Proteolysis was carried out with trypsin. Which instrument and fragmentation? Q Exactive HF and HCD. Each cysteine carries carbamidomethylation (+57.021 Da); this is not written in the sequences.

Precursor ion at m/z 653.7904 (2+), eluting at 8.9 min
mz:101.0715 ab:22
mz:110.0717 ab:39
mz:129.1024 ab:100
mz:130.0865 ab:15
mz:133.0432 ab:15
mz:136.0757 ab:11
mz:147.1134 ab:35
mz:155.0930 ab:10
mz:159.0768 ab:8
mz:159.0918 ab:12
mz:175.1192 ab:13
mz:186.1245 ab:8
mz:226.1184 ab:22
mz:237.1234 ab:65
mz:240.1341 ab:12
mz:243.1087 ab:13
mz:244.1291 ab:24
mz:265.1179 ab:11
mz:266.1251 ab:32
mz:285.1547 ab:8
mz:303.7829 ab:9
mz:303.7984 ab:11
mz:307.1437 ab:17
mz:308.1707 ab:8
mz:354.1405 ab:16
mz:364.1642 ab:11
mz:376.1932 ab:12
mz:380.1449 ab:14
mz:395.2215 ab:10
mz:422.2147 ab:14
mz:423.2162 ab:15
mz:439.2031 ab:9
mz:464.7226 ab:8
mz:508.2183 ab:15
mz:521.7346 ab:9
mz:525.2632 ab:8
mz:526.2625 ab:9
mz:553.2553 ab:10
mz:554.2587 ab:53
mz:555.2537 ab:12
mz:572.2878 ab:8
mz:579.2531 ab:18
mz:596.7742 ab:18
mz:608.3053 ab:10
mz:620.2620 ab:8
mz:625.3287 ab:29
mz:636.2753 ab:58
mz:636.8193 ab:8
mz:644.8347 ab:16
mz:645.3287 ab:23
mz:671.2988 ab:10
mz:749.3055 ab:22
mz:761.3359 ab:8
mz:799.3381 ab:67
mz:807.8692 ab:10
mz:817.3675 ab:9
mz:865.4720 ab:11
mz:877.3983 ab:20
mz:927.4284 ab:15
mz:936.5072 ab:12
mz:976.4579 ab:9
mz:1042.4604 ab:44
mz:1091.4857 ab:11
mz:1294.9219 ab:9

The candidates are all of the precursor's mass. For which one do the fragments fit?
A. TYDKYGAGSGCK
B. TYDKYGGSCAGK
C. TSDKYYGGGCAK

A: TYDKYGAGSGCK. Matched fragment ions of the b and y series: 13 for A, 10 for B and 1 for C.

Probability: 0.99
Marked peaks:
mz,ion
129.10,y1-H2O
799.34,y8
237.12,a2
636.28,y7
1042.46,y10
147.11,y1
579.25,y6
307.14,y2
133.04,immonium C(cam)
508.22,y5
130.09,y1-NH3
927.43,y9
380.14,b3
364.16,y3
265.12,b2
136.08,immonium Y
671.30,b5
521.73,y10++